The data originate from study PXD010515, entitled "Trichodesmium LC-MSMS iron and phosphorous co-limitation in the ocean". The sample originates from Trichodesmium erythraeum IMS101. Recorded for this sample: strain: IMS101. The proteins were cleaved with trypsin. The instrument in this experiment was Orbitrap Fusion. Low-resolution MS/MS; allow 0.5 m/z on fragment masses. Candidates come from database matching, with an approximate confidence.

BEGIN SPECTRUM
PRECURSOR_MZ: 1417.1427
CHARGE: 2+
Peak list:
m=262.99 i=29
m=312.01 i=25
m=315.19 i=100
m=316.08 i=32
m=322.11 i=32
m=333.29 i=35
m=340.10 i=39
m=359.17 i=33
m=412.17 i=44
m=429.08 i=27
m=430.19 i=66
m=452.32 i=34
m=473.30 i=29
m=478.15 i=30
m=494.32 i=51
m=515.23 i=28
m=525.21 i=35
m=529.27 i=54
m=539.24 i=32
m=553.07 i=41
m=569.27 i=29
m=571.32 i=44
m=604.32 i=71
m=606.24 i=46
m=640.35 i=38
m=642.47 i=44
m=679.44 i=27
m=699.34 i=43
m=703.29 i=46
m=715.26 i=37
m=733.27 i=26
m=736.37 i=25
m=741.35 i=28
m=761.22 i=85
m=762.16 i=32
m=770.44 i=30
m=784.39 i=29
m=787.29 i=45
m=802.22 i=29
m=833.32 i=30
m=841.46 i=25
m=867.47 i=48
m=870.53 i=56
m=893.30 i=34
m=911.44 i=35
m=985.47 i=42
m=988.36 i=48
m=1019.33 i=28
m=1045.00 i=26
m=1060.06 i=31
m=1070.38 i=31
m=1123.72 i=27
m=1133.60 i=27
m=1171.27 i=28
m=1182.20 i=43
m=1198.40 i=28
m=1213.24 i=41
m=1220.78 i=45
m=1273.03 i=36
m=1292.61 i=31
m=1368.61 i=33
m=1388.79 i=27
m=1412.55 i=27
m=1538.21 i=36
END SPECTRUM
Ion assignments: 262.99 is b2; 315.19 is y3; 359.17 is b3-H2O; 430.19 is y4; 478.15 is b4; 529.27 is y5; 642.47 is y6; 699.34 is y7; 770.44 is y8; 867.47 is b8; 1019.33 is y19^2; 1292.61 is y12
Ranked matches:
* DFNTGFNAANNEFVDMFEAGIVDPAK, 90%
Calculated mass: 2832.2701 Da
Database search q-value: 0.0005
Protein match: Chaperonin GroEL 2 (groEL2, Q10WQ4)
Order taken from the database: D1-F2, N3-T4, G5-N7, A9-V14, D15-E18, P24-K26